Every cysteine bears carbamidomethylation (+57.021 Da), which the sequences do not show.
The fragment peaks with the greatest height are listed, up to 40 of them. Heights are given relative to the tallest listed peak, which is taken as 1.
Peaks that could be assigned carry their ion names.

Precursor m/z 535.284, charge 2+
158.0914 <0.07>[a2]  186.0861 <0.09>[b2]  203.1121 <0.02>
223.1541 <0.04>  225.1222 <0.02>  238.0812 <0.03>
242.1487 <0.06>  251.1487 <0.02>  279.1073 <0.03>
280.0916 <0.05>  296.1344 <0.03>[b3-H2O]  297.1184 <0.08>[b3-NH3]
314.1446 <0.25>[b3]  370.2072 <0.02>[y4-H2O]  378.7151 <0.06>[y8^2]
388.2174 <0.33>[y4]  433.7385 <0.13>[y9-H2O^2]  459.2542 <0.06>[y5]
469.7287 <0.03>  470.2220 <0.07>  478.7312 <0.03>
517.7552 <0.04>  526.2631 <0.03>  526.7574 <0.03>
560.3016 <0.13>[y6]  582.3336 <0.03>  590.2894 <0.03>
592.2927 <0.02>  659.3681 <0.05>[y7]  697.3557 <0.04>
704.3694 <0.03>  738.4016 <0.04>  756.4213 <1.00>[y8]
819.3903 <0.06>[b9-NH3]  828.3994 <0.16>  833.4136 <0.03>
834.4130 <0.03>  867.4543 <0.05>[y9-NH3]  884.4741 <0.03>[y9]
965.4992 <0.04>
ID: NAQPVTAPGSK, near certain
Modifications: none; Formula: C45H76N14O16; Calculated mass: 1068.5564 Da; Explained intensity: 72%; Cleavages seen: 6 of 10; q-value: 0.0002; Protein match: V-type proton ATPase subunit C (VMA5, P31412); Position in protein: 19-29; Precursor neutral mass: 1068.553 Da

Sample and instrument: Material from Saccharomyces cerevisiae was analysed. The sample: strain: BY4741; material: isolated vacuoles; genotype: vps35 deletion; time: stationary phase. Digestion was done with trypsin. Instrument: Orbitrap Eclipse (fragmentation by HCD).